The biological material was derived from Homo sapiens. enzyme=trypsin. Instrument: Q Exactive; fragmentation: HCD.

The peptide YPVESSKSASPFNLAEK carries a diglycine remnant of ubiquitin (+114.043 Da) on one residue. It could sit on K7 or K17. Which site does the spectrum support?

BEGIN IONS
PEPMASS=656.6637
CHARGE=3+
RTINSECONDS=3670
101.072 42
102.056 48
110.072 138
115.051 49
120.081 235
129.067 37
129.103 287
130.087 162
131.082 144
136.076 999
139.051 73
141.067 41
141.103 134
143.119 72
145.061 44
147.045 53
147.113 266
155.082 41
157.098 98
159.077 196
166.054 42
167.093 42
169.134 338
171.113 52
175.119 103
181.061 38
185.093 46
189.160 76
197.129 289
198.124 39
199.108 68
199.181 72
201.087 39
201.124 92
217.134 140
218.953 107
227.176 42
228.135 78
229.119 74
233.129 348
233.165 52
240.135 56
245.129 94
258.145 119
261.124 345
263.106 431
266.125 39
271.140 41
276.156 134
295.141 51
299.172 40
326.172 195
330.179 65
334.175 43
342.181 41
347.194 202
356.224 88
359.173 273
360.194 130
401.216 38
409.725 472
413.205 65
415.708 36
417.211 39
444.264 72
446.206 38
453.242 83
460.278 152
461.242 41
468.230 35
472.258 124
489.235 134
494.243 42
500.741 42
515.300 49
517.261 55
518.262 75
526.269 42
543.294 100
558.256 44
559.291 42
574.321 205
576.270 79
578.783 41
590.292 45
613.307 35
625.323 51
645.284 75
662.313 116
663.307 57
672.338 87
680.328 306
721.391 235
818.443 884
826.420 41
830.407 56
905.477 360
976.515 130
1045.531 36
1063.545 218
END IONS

The peptide is YPVESSK(gg)SASPFNLAEK; the site is K7. For y(7)++ at 409.725, y(7) at 818.443 and y(8) at 905.477, K7 gives a match and placement on K17 gives none.

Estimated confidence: 99%
Annotation: 102.056 [imm. E]; 120.081 [imm. F]; 129.103 [y(1)-H2O]; 130.087 [y(1)-NH3]; 131.082 [internal SA-CO]; 136.076 [imm. Y]; 141.067 [internal SA-H2O]; 147.113 [y(1)]; 157.098 [internal SP-CO]; 159.077 [internal SA]; 169.134 [internal PV-CO]; 185.093 [internal SP]; 197.129 [internal PV]; 201.087 [internal AE]; 201.124 [internal VE-CO]; 217.134 [internal PF-CO]; 228.135 [internal NL]; 229.119 [internal VE]; 233.129 [a(2)]; 245.129 [internal PF]; 258.145 [y(2)-H2O]; 261.124 [b(2)]; 276.156 [y(2)]; 299.172 [internal NLA]; 326.172 [internal PVE]; 330.179 [internal SK(gg)]; 342.181 [b(3)-H2O]; 347.194 [y(3)]; 359.173 [internal PFN]; 360.194 [b(3)]; 401.216 [y(7)-NH3++]; 409.725 [y(7)++]; 413.205 [internal PVES]; 417.211 [internal SSK(gg)]; 446.206 [internal SPFN]; 453.242 [y(8)++]; 460.278 [y(4)]; 461.242 [a(4)]; 472.258 [internal PFNL]; 489.235 [b(4)]; 543.294 [internal PFNLA]; 558.256 [b(5)-H2O]; 574.321 [y(5)]; 576.270 [b(5)]; 645.284 [b(6)-H2O]; 663.307 [b(6)]; 672.338 [internal PFNLAE]; 721.391 [y(6)]; 818.443 [y(7)]; 905.477 [y(8)]; 976.515 [y(9)]; 1045.531 [y(10)-H2O]; 1063.545 [y(10)]